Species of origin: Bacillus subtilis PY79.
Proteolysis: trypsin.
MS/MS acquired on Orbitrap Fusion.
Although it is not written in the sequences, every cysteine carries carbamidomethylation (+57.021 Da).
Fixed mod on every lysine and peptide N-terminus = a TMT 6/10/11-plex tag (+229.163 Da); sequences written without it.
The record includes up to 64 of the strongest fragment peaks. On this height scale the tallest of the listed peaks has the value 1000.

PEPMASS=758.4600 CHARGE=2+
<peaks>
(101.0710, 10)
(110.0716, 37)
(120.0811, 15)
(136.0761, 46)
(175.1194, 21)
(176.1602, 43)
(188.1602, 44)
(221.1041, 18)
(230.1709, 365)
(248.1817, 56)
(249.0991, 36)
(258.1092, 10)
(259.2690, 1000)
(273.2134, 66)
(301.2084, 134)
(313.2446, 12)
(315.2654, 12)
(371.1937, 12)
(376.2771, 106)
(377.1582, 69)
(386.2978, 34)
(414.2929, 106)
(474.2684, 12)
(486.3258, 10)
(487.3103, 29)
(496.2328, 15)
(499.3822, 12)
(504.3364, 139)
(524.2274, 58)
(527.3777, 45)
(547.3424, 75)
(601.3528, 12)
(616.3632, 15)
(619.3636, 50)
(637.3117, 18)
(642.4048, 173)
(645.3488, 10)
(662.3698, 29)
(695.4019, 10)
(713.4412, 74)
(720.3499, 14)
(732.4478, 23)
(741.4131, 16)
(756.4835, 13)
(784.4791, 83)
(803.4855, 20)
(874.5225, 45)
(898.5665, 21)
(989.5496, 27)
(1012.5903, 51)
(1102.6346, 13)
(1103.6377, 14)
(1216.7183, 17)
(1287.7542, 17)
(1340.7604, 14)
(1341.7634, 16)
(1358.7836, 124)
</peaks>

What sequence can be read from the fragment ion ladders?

The 2+ precursor at m/z 758.4600 corresponds to a neutral mass of 1514.905 Da.

y series, read from the C-terminus, beginning at water plus a proton (19.018):
y1 376.2771: +357.2593 = K(+229.16)
y2 504.3364: +128.0593 = Q
y3 619.3636: +115.0272 = D
y4 732.4478: +113.0842 = L/I
y5 803.4855: +71.0377 = A
y6 874.5225: +71.0370 = A
y7 989.5496: +115.0271 = D
y8 1102.6346: +113.0850 = L/I
The last y ion falls 413.28 short of MH+, which corresponds to maybe A + L/I, after taking off the terminal +229.16; order not shown

b ions, from the N-terminus, starting at a proton (1.007):
b1 301.2084: +300.2011 = A with the terminal +229.16
b2 414.2929: +113.0845 = L/I
b3 527.3777: +113.0848 = L/I
b4 642.4048: +115.0271 = D
b5 713.4412: +71.0364 = A
b6 784.4791: +71.0379 = A
b8 1012.5903: +228.1112 = maybe D + L/I, or E + V, or M + P; order not shown
Final b -> MH+ less water: 485.31 = maybe K(+229.16) + Q; order not shown

Assigned peptide ALLDAAIDQK, theoretical mass 1514.907 Da. Telling L from I takes more than these masses.

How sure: very high
Annotated peaks:
imm. Q: 101.0710
tag ion: 230.1709
int(DAA): 258.1092
a1: 273.2134
b1: 301.2084
int(LDAA): 371.1937
y1: 376.2771
a2: 386.2978
b2: 414.2929
y2-H2O: 486.3258
y2-NH3: 487.3103
a3: 499.3822
y2: 504.3364
b3: 527.3777
y3-H2O: 601.3528
y3: 619.3636
b4: 642.4048
b5: 713.4412
y4: 732.4478
a6: 756.4835
b6: 784.4791
y5: 803.4855
y6: 874.5225
y7: 989.5496
b8: 1012.5903
y8: 1102.6346
y8 isotope: 1103.6377